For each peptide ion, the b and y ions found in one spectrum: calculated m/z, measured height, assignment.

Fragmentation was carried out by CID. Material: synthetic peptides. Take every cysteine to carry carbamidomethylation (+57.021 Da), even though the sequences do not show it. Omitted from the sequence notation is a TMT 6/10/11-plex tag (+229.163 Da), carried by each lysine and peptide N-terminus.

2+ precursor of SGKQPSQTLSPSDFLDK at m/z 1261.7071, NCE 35
376.276	34	y1
491.303	10	y2
604.387	6	y3
636.869	3	b8^2+
693.411	4	b9^2+
731.482	24	b3
736.927	6	b10^2+
751.455	78	y4
785.454	1	b11^2+
828.970	3	b12^2+
832.441	3	y13^2+
859.540	75	b4
866.482	9	y5
886.483	16	b13^2+
953.514	5	y6
956.593	2	b5
960.017	6	b14^2+
1016.559	7	b15^2+
1043.625	9	b6
1050.567	78	y7
1074.073	59	b16^2+
1075.099	8	y15^2+
1103.610	23	y16^2+
1137.599	57	y8
1171.684	24	b7
1250.683	6	y9
1272.731	13	b8
1351.731	22	y10
1385.815	43	b9
1472.847	69	b10
1479.789	4	y11
1566.821	5	y12
1569.900	2	b11
1656.932	6	b12
1663.874	75	y13
1771.959	100	b13
1791.933	2	y14
1919.027	8	b14

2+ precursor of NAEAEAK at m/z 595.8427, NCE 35
344.213	51	b1
376.276	32	y1
388.721	3	y5^2+
415.250	36	b2
424.240	1	y6^2+
447.313	100	y2
544.293	96	b3
576.355	36	y3
615.330	26	b4
647.393	90	y4
744.373	76	b5
776.435	41	y5
815.410	25	b6
847.472	53	y6

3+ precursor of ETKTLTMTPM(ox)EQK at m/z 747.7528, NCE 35
376.276	14	y1
439.236	14	y5^2+
459.787	7	b4^2+
504.334	14	y2
516.329	29	b5^2+
566.853	36	b6^2+
632.373	50	b7^2+
633.377	21	y3
682.897	100	b8^2+
869.462	7	b11^2+
877.465	43	y5
933.491	7	b12^2+
978.513	7	y6
1364.786	14	b8

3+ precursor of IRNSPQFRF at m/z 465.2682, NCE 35
166.086	20	y1
250.181	60	b2^2+
307.203	40	b3^2+
322.187	60	y2
347.687	60	y5^2+
350.719	60	b4^2+
536.809	80	b7^2+
597.314	40	y4
614.859	100	b8^2+
694.367	80	y5

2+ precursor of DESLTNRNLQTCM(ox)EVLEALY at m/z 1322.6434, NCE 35
474.240	2	b2
495.245	1	y4
561.272	1	b3
674.356	2	b4
700.870	2	b10^2+
751.394	1	b11^2+
775.404	1	b5
831.409	3	b12^2+
889.446	3	b6
904.927	2	b13^2+
969.448	20	b14^2+
983.475	2	y8
985.969	2	y16^2+
1018.983	38	b15^2+
1042.511	3	y17^2+
1045.548	2	b7
1075.525	33	b16^2+
1086.027	2	y18^2+
1140.046	82	b17^2+
1143.506	64	y9
1150.548	1	y19^2+
1159.590	7	b8
1175.564	100	b18^2+
1232.106	34	b19^2+
1244.554	5	y10
1272.675	10	b9
1372.612	3	y11
1400.733	11	b10
1501.781	5	b11
1661.811	2	b12
1808.847	2	b13
1970.931	1	y16

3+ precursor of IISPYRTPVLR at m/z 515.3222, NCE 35
175.119	13	y1
242.666	3	y4^2+
288.203	2	y2
293.190	2	y5^2+
343.254	8	b1
371.240	2	y6^2+
387.271	3	y3
456.338	9	b2
480.297	29	b6^2+
484.324	24	y4
501.298	100	y8^2+
530.821	3	b7^2+
543.370	21	b3
544.814	13	y9^2+
579.348	4	b8^2+
585.372	18	y5
601.356	15	y10^2+
628.882	60	b9^2+
685.424	71	b10^2+
803.486	5	b5